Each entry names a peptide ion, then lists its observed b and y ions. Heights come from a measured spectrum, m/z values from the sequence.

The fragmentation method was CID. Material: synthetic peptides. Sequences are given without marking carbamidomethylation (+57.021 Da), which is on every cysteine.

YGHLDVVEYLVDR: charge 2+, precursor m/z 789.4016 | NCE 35
290.146	2	y2
358.151	20	b3
389.214	6	y3
447.240	1	y7^2+
457.224	1	b8^2+
471.235	13	b4
502.298	7	y4
538.756	1	b9^2+
554.288	1	y9^2+
586.262	17	b5
595.298	1	b10^2+
610.830	1	y10^2+
644.832	1	b11^2+
665.362	20	y5
679.359	100	y11^2+
685.330	28	b6
702.346	1	b12^2+
707.870	10	y12^2+
784.399	1	b7
794.404	8	y6
893.473	52	y7
913.441	12	b8
992.541	28	y8
1076.505	7	b9
1107.568	70	y9
1189.589	7	b10
1220.652	34	y10
1288.657	4	b11
1357.711	1	y11
1403.684	4	b12
1414.733	1	y12

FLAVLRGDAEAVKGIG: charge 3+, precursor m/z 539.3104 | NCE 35
189.123	1	y2
237.158	1	y5^2+
246.145	1	y3
261.160	16	b2
272.676	1	y6^2+
332.197	5	b3
337.198	1	y7^2+
350.729	1	b6^2+
372.716	1	y8^2+
374.240	2	y4
379.240	1	b7^2+
430.230	1	y9^2+
431.265	4	b4
436.753	2	b8^2+
458.740	1	y10^2+
472.272	2	b9^2+
473.308	4	y5
544.345	2	y6
544.349	2	b5
572.311	3	b11^2+
593.333	15	y12^2+
621.846	1	b12^2+
642.867	14	y13^2+
673.388	2	y7
678.386	100	y14^2+
685.893	1	b13^2+
700.450	1	b6
714.404	2	b14^2+
734.928	5	y15^2+
744.425	1	y8
757.472	1	b7
859.452	1	y9
872.499	1	b8
916.473	1	y10
943.536	1	b9
1072.575	1	y11
1072.579	1	b10
1143.616	1	b11
1185.659	1	y12
1242.684	1	b12
1284.727	1	y13

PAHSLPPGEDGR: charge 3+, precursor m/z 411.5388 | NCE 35
153.582	1	b3^2+
169.097	1	b2
175.119	1	y1
197.098	1	b4^2+
232.140	3	y2
253.640	2	b5^2+
267.119	1	y5^2+
302.166	8	b6^2+
306.156	1	b3
315.646	2	y6^2+
347.167	2	y3
350.692	2	b7^2+
364.172	100	y7^2+
379.203	1	b8^2+
393.188	2	b4
420.714	1	y8^2+
443.725	1	b9^2+
464.230	1	y9^2+
476.210	1	y4
501.238	3	b10^2+
506.272	22	b5
533.231	5	y5
568.278	1	y11^2+
603.325	1	b6
630.284	12	y6
700.378	1	b7
727.337	3	y7
757.399	1	b8
886.442	1	b9

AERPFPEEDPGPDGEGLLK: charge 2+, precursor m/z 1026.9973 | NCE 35
357.188	1	b3
373.281	1	y3
430.302	3	y4
443.237	1	y9^2+
454.241	1	b4
491.764	1	y10^2+
536.241	1	b9^2+
549.277	1	y11^2+
559.345	1	y5
601.309	2	b5
613.278	1	b11^2+
616.366	19	y6
678.320	1	y13^2+
698.362	1	b6
719.318	1	b13^2+
726.846	1	y14^2+
731.393	1	y7
800.380	2	y15^2+
812.350	1	b15^2+
827.405	3	b7
828.446	4	y8
840.860	1	b16^2+
848.907	1	y16^2+
885.468	1	y9
897.402	3	b17^2+
926.957	2	y17^2+
953.945	5	b18^2+
956.447	5	b8
982.520	87	y10
1071.474	100	b9
1097.547	2	y11
1168.527	1	b10
1225.548	2	b11
1226.590	2	y12
1322.601	1	b12
1355.633	1	y13
1437.628	16	b13
1452.685	1	y14
1494.650	1	b14
1599.754	1	y15
1623.692	2	b15
1680.714	1	b16
1696.807	1	y16
1793.798	1	b17
1852.908	1	y17
1906.882	1	b18

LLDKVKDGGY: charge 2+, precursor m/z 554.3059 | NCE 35
182.081	10	y1
227.175	20	b2
239.103	6	y2
270.127	1	y5^2+
285.186	1	b5^2+
296.124	4	y3
319.661	1	y6^2+
342.202	18	b3
349.234	1	b6^2+
383.708	17	y7^2+
406.747	2	b7^2+
411.151	6	y4
435.258	2	b8^2+
441.222	71	y8^2+
463.769	6	b9^2+
470.297	11	b4
497.764	61	y9^2+
539.246	47	y5
569.366	23	b5
638.314	76	y6
697.461	6	b6
766.409	38	y7
812.488	9	b7
869.509	3	b8
881.436	100	y8
926.531	7	b9
994.520	7	y9

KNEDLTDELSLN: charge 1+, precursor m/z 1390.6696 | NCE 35
446.261	1	y4
487.215	3	b4
575.304	1	y5
600.299	4	b5
690.330	1	y6
701.346	6	b6
791.378	1	y7
816.373	31	b7
904.462	3	y8
945.416	14	b8
1019.489	1	y9
1058.500	43	b9
1145.532	25	b10
1148.532	1	y10
1258.616	100	b11
1262.575	2	y11

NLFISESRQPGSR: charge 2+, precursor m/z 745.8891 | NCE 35
228.134	10	b2
262.151	4	y2
319.172	4	y3
350.696	2	y6^2+
375.203	100	b3
394.212	62	y7^2+
416.225	91	y4
458.733	5	y8^2+
474.251	1	b8^2+
488.287	70	b4
502.249	9	y9^2+
538.280	2	b9^2+
544.284	40	y5
558.791	16	y10^2+
575.319	6	b5
615.317	6	b11^2+
632.326	48	y11^2+
688.868	12	y12^2+
700.385	14	y6
704.361	10	b6
787.417	40	y7
791.393	3	b7
916.460	4	y8
947.495	54	b8
1003.492	15	y9
1075.553	67	b9
1116.576	7	y10
1172.606	1	b10
1229.627	11	b11
1263.644	6	y11
1316.659	35	b12
1376.728	1	y12

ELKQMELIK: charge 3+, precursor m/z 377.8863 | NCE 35
147.113	48	y1
186.118	1	b3^2+
187.144	11	y3^2+
243.134	9	b2
250.147	2	b4^2+
251.665	10	y4^2+
260.197	49	y2
317.186	28	y5^2+
371.229	51	b3
373.281	39	y3
380.189	1	b6^2+
381.215	1	y6^2+
436.731	15	b7^2+
445.262	39	y7^2+
493.273	4	b8^2+
499.287	3	b4
501.804	9	y8^2+
502.324	100	y4
630.328	1	b5
633.364	16	y5
759.371	1	b6
761.423	1	y6
872.455	1	b7

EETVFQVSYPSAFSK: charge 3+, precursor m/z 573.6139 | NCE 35
191.110	1	y3^2+
226.629	1	y4^2+
234.145	1	y2
259.092	1	b2
270.145	1	y5^2+
318.671	16	y6^2+
360.140	1	b3
381.213	1	y3
443.719	7	y8^2+
452.250	9	y4
459.209	2	b4
493.253	8	y9^2+
539.282	3	y5
557.282	8	y10^2+
606.277	2	b5
630.817	100	y11^2+
636.335	60	y6
680.351	7	y12^2+
730.875	10	y13^2+
734.336	10	b6
795.396	1	y14^2+
799.398	14	y7
833.404	6	b7
886.430	16	y8
920.436	3	b8
985.499	4	y9
1083.499	1	b9
1260.626	1	y11

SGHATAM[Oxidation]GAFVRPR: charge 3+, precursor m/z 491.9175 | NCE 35
145.061	1	b2
175.119	1	y1
177.082	1	b4^2+
214.640	1	y3^2+
263.124	1	b6^2+
264.174	13	y4^2+
272.172	2	y2
282.120	16	b3
336.642	1	b7^2+
337.708	1	y5^2+
353.157	11	b4
365.153	1	b8^2+
373.227	1	y6^2+
400.671	1	b9^2+
401.738	2	y7^2+
428.273	1	y3
454.204	4	b5
474.206	10	b10^2+
475.255	4	y8^2+
510.774	9	y9^2+
523.740	1	b11^2+
525.242	1	b6
527.341	1	y4
561.298	33	y10^2+
596.816	100	y11^2+
601.790	1	b12^2+
650.317	1	b13^2+
665.346	4	y12^2+
672.277	1	b7
674.410	1	y5
729.298	1	b8
745.447	1	y6
800.336	1	b9
802.468	1	y7
947.404	1	b10
949.504	1	y8
1020.541	1	y9
1046.472	1	b11

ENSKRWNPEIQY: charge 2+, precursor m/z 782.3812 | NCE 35
244.093	1	b2
310.140	15	y2
331.125	1	b3
401.204	1	b6^2+
423.224	11	y3
458.225	2	b7^2+
459.220	1	b4
506.752	4	b8^2+
552.266	2	y4
553.275	8	y8^2+
571.273	14	b9^2+
615.321	11	b5
617.322	10	y9^2+
627.815	42	b10^2+
649.319	63	y5
660.838	12	y10^2+
691.844	100	b11^2+
717.860	25	y11^2+
763.362	5	y6
801.400	8	b6
915.443	96	b7
949.441	3	y7
1012.496	7	b8
1105.542	11	y8
1141.538	34	b9
1233.637	2	y9
1254.623	75	b10
1320.670	2	y10
1382.681	1	b11

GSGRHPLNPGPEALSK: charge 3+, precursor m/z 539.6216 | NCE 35
174.118	1	y3^2+
202.082	4	b3
234.145	8	y2
248.125	3	b5^2+
274.158	4	y5^2+
296.651	9	b6^2+
322.684	7	y6^2+
347.229	10	y3
351.195	9	y7^2+
353.193	88	b7^2+
358.183	10	b4
399.721	64	y8^2+
410.215	92	b8^2+
418.266	28	y4
456.743	38	y9^2+
458.741	26	b9^2+
487.252	56	b10^2+
495.242	73	b5
513.285	88	y10^2+
547.309	21	y5
561.811	20	y11^2+
592.295	16	b6
600.299	25	b12^2+
630.341	19	y12^2+
635.818	38	b13^2+
644.361	53	y6
692.360	45	b14^2+
701.383	69	y7
705.379	34	b7
708.391	53	y13^2+
735.876	43	b15^2+
736.902	52	y14^2+
780.418	14	y15^2+
798.436	100	y8
819.422	39	b8
912.479	43	y9
916.475	1	b9
973.496	1	b10
1025.563	1	y10
1122.615	1	y11
1259.674	1	y12